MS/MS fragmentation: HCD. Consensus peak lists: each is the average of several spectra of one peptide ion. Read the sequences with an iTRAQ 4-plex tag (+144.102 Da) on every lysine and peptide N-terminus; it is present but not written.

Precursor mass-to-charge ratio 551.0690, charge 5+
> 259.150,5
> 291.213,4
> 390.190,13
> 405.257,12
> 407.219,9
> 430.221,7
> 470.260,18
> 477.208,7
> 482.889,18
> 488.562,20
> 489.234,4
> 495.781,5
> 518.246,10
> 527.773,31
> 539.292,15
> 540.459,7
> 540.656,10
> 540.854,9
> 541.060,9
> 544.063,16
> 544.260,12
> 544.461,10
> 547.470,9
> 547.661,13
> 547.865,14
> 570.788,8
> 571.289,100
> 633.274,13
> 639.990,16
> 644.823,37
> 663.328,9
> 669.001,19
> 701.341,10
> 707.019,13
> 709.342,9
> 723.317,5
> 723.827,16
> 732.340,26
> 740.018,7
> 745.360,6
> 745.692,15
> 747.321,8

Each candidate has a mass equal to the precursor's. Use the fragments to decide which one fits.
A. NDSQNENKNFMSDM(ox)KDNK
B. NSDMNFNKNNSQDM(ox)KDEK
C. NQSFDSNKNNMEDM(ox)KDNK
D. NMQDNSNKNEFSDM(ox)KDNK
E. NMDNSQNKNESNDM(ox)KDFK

Choose D, NMQDNSNKNEFSDM(ox)KDNK.

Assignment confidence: 99%
Marked peaks:
571.289	y7++
644.823	y8++
527.773	y6++
732.340	b10++
669.001	y13+++
470.260	y5++
723.827	b10-NH3++
639.990	y12+++
539.292	y7-CH4SO++
745.692	y15+++ isotope
547.865	parent-NH3^5 isotope
707.019	y14+++
547.661	parent-NH3^5
390.190	b2
633.274	b4
405.257	y2
518.246	b3
709.342	y9++
547.470	parent-H2O^5
747.321	b5
430.221	y8+++
745.360	y15+++
495.781	y6-CH4SO++
259.150	b1
291.213	y1